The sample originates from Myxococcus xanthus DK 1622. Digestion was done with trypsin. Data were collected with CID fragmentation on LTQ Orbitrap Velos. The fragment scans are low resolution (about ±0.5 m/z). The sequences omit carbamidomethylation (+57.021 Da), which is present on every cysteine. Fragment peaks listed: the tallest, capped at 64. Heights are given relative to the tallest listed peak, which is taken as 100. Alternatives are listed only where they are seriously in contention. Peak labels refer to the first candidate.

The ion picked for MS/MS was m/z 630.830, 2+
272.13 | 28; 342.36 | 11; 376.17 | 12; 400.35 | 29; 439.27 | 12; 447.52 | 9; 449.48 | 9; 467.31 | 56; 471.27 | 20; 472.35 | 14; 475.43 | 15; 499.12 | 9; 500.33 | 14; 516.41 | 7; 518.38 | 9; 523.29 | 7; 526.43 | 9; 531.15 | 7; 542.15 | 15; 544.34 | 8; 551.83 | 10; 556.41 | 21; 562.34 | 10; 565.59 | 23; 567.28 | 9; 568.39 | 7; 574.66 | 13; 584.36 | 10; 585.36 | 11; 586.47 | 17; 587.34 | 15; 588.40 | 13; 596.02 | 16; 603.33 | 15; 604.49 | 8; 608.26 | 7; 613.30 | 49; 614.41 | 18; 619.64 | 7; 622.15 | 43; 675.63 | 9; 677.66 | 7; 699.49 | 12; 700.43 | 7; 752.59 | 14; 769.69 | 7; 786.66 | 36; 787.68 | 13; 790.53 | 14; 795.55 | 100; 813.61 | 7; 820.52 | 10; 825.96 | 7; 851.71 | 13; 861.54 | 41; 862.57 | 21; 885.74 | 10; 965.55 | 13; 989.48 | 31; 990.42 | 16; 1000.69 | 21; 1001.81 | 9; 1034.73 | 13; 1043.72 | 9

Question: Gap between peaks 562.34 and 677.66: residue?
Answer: The spacing of 115.32 matches aspartate (D), whose residue mass is 115.03.

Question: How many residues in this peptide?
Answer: Its length is 11 residues.

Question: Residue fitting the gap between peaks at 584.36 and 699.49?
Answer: Spacing 115.13 -> aspartate (D), residue mass 115.03.

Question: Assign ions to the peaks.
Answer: y2 = 272.13; b3 = 376.17; y3 = 400.35; y4 = 471.27; b4 = 475.43; b5-H2O = 544.34; b5 = 562.34; y10²⁺ = 574.66; y5 = 584.36; prec-H2O²⁺ = 622.15; b6 = 677.66; y6 = 699.49; y6 13C = 700.43; y7-NH3 = 769.69; y7 = 786.66; y7 13C = 787.68; b7 = 790.53; b8 = 861.54; b8 13C = 862.57; y8 = 885.74; b9 = 989.48; b9 13C = 990.42; y9 = 1000.69; y9 13C = 1001.81

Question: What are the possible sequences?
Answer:
1. LFDVSDLAQPR, 0.99

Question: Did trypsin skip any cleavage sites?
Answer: No.

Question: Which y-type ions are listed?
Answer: y2, y3, y4, y5, y6, y7, y8, y9 and y10.

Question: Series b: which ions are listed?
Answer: b3, b4, b5, b6, b7, b8 and b9.

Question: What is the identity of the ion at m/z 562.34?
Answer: What appears at m/z 562.34 is b5, namely the first 5 residues (LFDVS), charge 1+.